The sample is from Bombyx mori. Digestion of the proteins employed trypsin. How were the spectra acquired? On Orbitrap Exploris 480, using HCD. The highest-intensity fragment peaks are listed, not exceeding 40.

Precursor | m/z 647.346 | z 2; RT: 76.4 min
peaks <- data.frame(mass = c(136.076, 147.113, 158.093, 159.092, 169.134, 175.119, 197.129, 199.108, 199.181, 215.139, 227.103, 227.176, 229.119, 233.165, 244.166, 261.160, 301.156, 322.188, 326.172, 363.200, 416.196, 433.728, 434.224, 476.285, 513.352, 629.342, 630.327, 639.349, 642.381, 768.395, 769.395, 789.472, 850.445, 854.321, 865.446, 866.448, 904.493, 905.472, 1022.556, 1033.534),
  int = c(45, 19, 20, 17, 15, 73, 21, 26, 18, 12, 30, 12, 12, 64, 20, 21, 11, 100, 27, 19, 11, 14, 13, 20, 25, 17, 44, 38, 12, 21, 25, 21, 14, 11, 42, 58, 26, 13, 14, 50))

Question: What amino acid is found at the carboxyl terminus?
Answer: K, that is, lysine.

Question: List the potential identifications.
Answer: FLEDFEPIRK, very strong, 99%

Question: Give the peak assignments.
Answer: 147.113 is y1 | 513.352 is y4 | 789.472 is y6 | 904.493 is y7 | 1033.534 is y8 | 261.160 is b2 | 233.165 is a2